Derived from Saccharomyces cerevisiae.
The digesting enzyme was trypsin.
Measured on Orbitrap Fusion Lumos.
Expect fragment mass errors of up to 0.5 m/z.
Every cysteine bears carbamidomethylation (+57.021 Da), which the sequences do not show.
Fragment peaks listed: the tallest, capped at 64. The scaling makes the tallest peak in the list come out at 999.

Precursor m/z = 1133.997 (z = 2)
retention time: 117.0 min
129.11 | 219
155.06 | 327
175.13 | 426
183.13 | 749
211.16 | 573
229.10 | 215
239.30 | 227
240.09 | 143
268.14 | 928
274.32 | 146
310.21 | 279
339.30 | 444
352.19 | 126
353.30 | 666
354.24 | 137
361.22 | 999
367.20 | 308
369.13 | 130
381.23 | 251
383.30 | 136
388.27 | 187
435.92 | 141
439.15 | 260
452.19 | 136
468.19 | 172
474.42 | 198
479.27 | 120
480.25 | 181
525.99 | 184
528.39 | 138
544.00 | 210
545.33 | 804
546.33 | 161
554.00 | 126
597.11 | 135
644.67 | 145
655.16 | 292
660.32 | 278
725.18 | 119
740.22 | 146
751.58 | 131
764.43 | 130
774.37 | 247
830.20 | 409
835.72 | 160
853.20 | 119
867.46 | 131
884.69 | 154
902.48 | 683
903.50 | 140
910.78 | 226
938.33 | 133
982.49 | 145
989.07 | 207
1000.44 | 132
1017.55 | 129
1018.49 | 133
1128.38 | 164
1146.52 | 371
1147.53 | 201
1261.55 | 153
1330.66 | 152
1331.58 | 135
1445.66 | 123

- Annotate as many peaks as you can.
  361.22 -> y3 | 268.14 -> b3 | 545.33 -> y5 | 902.48 -> y8 | 353.30 -> a4 | 175.13 -> y1 | 830.20 -> y14^2 | 1146.52 -> y10 | 660.32 -> y6 | 381.23 -> b4 | 774.37 -> y7 | 1147.53 -> y10+i | 474.42 -> y4 | 480.25 -> b5 | 546.33 -> y5+i | 1261.55 -> y11 | 1330.66 -> y12-H3PO4 | 274.32 -> y2 | 903.50 -> y8+i | 528.39 -> y5-NH3 | 1331.58 -> y12-H3PO4+i | 1000.44 -> y9-NH3 or y17^2 | 1017.55 -> y9 | 1445.66 -> y13-H3PO4

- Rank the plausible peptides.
  IGPLVEDDS[Phospho]DEDQNDAISVR
Posterior probability: 99%
Competing matches: -

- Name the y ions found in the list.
  y1, y2, y3, y4, y5, y6, y7, y8, y9, y10, y11 and y14.

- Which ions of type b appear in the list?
  b3, b4 and b5.

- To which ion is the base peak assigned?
  Assignment for m/z 361.22: y3, i.e. the last 3 residues (SVR), charge 1+.

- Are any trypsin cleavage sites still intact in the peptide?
  Zero.